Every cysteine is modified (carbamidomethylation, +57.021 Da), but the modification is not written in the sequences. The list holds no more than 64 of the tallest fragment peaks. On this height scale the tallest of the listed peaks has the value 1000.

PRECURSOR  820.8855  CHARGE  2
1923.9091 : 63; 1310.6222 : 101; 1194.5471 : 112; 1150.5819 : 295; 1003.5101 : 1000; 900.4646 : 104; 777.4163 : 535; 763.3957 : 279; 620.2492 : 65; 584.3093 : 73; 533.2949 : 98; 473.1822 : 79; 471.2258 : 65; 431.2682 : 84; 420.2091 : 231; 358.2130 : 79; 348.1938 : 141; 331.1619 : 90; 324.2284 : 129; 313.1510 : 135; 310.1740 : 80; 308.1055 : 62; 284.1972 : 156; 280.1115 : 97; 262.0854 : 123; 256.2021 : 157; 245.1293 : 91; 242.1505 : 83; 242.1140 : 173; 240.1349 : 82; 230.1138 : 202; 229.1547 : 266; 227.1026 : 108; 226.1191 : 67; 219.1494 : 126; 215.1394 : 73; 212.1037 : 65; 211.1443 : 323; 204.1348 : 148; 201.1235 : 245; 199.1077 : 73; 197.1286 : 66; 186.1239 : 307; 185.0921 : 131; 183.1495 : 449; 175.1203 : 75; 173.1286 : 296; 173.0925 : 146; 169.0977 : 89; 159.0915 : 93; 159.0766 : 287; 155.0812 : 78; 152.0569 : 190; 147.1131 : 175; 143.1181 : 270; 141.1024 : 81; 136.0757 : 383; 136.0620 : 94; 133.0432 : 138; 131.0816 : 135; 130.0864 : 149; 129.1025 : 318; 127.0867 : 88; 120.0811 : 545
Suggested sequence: SAATCFPEPFISEGK
Chance of being right: 0.99
Modifications: only the fixed ones
Chemical formula: C73H109N17O24S
Theoretical neutral mass: 1639.7552 Da
Error: +0.8 ppm
Intensity explained: 49%
Species: Mus musculus
Precursor neutral mass: 1639.756 Da
Specificity: one end was not made by the enzyme
Annotated peaks:
147.11	y1
204.13	y2
420.21	y4
533.29	y5
777.42	y7
1003.51	y9
1150.58	y10
1310.62	y11
159.08	b2
230.11	b3
331.16	b4
129.10	y1-H2O
130.09	y1-NH3
186.12	y2-H2O
212.10	b3-H2O
313.15	b4-H2O
473.18	b5-H2O
620.25	b6-H2O
131.08	a2
348.19	int. FIS
358.21	int. PFI
471.23	int. FPEP
584.31	int. PEPFI
120.08	immonium F
133.04	immonium C(cam)

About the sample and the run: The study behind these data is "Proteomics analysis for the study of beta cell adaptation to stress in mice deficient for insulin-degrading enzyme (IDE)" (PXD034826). Sample species: Mus musculus. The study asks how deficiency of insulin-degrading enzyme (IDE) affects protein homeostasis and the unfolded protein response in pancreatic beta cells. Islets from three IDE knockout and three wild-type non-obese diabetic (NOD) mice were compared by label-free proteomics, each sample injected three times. The sample: strain: NOD; material: pancreatic islets. Enzyme used for proteolysis: trypsin. Instrument of acquisition: timsTOF. Fragment m/z values are singly charged equivalents where a charge could be assigned, and as recorded otherwise.